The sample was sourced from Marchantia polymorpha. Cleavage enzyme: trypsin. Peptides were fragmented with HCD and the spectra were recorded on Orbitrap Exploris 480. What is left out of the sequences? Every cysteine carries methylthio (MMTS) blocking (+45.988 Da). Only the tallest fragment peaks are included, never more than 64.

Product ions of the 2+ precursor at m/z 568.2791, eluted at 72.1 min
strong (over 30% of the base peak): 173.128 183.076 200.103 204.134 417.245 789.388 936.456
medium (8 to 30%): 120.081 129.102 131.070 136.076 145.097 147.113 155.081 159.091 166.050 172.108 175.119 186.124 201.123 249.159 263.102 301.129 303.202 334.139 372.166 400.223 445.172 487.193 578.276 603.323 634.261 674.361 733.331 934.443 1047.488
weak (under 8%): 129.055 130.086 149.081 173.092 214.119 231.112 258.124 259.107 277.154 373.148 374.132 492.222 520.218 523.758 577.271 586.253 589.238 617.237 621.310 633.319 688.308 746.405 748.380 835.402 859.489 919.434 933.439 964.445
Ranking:
  AQFDAWNVGK - very high, 99%
Theoretical neutral mass: 1134.5458 Da
Precursor error: -1.9 ppm
Bonds covered: 8 of 9
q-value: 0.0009
Source protein: Calponin-homology (CH) domain-containing protein (Mp_1g27470, A0AAF6AUV8)
Measured neutral mass: 1134.544 Da
Order not shown by the fragments: A1-Q2
Assignments: [(120.081, "Imm-F"), (129.102, "y1-H2O"), (130.086, "y1-NH3"), (147.113, "y1"), (159.091, "Imm-W"), (172.108, "a2"), (183.076, "b2-NH3"), (186.124, "y2-H2O"), (200.103, "b2"), (204.134, "y2"), (214.119, "int NV"), (258.124, "int AW"), (263.102, "int FD"), (301.129, "int WN"), (303.202, "y3"), (334.139, "int FDA"), (372.166, "int AWN"), (373.148, "int DAW"), (400.223, "y4-NH3"), (417.245, "y4"), (445.172, "b4-NH3"), (487.193, "int DAWN"), (520.218, "int FDAW"), (523.758, "y9-H2O²⁺"), (603.323, "y5"), (674.361, "y6"), (789.388, "y7"), (919.434, "y8-NH3"), (936.456, "y8"), (1047.488, "y9-NH3")]